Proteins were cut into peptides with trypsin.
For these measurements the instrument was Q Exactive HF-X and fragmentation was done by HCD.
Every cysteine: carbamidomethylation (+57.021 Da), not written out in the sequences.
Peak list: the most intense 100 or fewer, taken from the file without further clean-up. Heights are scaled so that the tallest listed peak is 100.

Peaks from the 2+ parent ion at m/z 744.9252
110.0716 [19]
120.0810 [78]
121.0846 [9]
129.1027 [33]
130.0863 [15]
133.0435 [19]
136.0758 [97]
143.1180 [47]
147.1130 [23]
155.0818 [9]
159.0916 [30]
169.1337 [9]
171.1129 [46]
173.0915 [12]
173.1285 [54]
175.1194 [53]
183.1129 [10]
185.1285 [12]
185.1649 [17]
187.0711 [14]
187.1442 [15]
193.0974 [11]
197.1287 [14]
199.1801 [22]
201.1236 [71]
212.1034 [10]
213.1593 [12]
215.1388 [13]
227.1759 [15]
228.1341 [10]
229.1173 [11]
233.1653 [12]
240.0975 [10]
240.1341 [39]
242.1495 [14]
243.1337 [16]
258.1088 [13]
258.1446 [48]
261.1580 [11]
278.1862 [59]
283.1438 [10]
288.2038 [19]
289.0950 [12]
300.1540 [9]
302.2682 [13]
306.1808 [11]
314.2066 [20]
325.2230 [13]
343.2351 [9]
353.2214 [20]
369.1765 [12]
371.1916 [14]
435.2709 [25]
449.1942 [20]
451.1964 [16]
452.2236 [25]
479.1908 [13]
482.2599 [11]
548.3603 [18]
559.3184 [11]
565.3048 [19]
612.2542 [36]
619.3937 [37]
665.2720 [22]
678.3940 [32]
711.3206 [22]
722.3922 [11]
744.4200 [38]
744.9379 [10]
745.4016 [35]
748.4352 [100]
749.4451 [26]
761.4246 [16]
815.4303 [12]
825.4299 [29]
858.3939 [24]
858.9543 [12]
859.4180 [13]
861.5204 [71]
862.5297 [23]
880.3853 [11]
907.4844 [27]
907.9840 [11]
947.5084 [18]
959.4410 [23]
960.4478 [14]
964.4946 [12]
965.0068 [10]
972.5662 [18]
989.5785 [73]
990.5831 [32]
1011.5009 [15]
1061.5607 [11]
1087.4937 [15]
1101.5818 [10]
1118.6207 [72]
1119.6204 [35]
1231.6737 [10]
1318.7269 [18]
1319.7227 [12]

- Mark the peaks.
  175.1194 y1 +R
288.2038 y2 +L
435.2709 y3 +F
548.3603 y4 +L
619.3937 y5 +A
748.4352 y6 +E
861.5204 y7 +I
989.5785 y8 +Q
1118.6207 y9 +E
1318.7269 y11 +SL
171.1129 b2 +GL
258.1446 b3 +S
240.1341 b3-H2O
353.2214 b4-H2O
482.2599 b5-H2O
143.1180 a2
314.2066 LSL internal
371.1916 LEQ internal
120.0810 imm(F)
121.0846 imm(F) isotope
749.4451 y6 isotope
862.5297 y7 isotope
990.5831 y8 isotope
1119.6204 y9 isotope
1319.7227 y11 isotope

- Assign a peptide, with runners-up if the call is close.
  GLSLEQIEALFLR (confidence 99%)